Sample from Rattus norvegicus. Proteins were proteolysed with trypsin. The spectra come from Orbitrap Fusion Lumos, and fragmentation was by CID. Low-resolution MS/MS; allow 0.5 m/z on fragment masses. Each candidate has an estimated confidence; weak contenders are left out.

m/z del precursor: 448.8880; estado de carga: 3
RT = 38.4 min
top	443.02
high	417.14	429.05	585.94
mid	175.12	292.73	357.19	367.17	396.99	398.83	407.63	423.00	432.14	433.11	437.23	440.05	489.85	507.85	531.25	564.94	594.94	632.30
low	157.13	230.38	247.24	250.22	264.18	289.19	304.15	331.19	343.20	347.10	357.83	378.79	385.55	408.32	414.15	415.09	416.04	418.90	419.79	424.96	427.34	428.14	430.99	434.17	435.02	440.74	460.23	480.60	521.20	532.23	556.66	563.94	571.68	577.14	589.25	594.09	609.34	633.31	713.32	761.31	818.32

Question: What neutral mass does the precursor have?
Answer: Evaluating 3 × (m/z − 1.00728) gives 1343.642 Da.

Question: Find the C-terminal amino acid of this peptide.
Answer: Arginine, R.

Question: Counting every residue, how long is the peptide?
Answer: 9 residues long.

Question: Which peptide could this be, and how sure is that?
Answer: [+229.1629]-HC[+57.0215]GETVQER
Reliability: 99%

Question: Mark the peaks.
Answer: 443.02 is precursor-18(3+), 585.94 is b8(2+), 398.83 is b5-18(2+), 357.19 is b4(2+), 432.14 is y3, 632.30 is y5, 367.17 is b1, 175.12 is y1, 407.63 is b5(2+), 531.25 is y4, 489.85 is y8(2+), 292.73 is b3(2+), 633.31 is y5+i, 532.23 is y4+i

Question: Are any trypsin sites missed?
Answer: No, none.

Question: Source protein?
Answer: Complex I assembly factor TIMMDC1, mitochondrial (Timmdc1, Q6AY94), residues 212 to 220.

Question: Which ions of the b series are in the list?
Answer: b1, b3, b4, b5 and b8.

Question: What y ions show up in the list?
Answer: y1, y3, y4, y5 and y8.